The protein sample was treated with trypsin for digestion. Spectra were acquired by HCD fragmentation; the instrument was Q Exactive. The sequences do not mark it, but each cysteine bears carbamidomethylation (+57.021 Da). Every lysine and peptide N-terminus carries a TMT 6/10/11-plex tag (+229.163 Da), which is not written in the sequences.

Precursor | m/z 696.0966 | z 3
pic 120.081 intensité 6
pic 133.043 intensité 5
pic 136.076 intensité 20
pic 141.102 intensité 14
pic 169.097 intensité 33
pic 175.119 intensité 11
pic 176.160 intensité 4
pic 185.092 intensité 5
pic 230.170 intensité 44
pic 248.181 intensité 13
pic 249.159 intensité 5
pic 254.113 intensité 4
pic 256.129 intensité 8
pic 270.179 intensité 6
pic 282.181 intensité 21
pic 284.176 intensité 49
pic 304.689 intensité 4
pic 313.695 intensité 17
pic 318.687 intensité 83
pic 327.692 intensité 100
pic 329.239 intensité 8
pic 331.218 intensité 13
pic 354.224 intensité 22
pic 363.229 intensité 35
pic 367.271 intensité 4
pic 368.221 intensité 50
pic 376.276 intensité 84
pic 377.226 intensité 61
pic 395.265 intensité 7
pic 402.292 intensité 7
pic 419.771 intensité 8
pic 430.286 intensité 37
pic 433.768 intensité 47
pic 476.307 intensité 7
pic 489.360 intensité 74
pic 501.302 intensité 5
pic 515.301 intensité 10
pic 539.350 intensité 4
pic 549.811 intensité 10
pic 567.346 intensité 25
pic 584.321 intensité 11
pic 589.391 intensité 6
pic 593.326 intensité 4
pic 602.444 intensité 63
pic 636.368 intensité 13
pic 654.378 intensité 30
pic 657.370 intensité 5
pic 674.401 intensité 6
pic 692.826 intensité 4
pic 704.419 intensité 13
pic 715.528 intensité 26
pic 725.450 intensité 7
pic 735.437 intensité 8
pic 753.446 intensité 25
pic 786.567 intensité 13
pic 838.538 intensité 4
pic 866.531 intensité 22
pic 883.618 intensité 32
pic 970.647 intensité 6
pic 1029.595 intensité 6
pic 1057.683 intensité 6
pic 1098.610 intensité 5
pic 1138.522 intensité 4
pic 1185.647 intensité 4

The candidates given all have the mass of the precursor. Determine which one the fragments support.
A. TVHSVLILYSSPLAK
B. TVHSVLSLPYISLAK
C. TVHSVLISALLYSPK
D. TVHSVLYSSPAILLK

Which one? D, TVHSVLYSSPAILLK. b and y ions matched: 11 for A, 11 for B, 11 for C and 20 for D.

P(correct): 99%
Ion assignments: 136.076 imm Y, 141.102 internal PA-CO, 169.097 internal PA, 185.092 internal SP, 230.170 intact tag, 256.129 internal SPA, 282.181 internal PAI, 284.176 b3 2+, 318.687 b4-H2O 2+, 327.692 b4 2+, 331.218 b1, 368.221 b5-H2O 2+, 376.276 y1, 377.226 b5 2+, 395.265 internal PAIL, 402.292 a2, 430.286 b2, 433.768 b6 2+, 489.360 y2, 515.301 b7 2+, 539.350 a3, 549.811 b8-H2O 2+, 567.346 b3, 593.326 b9-H2O 2+, 602.444 y3, 636.368 b4-H2O, 654.378 b4, 715.528 y4, 725.450 a5, 735.437 b5-H2O, 753.446 b5, 786.567 y5, 838.538 a6, 866.531 b6, 883.618 y6, 970.647 y7, 1029.595 b7, 1057.683 y8, 1098.610 b8-H2O, 1185.647 b9-H2O